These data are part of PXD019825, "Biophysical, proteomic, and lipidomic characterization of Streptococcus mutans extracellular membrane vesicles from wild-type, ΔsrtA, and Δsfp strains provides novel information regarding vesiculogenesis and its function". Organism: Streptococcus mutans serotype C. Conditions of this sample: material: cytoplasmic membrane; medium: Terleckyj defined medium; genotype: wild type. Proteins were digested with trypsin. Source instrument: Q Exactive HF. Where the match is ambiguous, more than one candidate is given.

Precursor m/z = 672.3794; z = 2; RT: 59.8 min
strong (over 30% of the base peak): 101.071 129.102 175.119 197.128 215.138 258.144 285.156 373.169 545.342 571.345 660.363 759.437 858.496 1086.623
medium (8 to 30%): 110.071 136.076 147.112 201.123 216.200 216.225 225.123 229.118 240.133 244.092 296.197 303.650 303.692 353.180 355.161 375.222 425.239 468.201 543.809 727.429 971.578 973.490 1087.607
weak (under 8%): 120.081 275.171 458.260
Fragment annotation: 175.119 y_1 | 545.342 y_4 | 660.363 y_5 | 759.437 y_6 | 858.496 y_7 | 971.578 y_8 | 1086.623 y_9 | 543.809 y_9++ | 258.144 b_3 | 373.169 b_4 | 240.133 b_3-H2O | 355.161 b_4-H2O
Top candidate: GSIDLVVDKIER
ID confidence: 99%
PTMs: none | Chemical formula: C58H102N16O20 | Calculated monoisotopic mass: 1342.7456 Da | Share of listed intensity explained: 40% | Cleavages seen: 7 of 11 | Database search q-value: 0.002 | From protein: Ribosome hibernation promoting factor (raiA, A0AAX1K1E3) | Residues: 76-87 | Measured neutral mass: 1342.744 Da | Peptide ends: one end was not made by the enzyme | Residues whose order the peaks leave open: G1-I3, K9-E11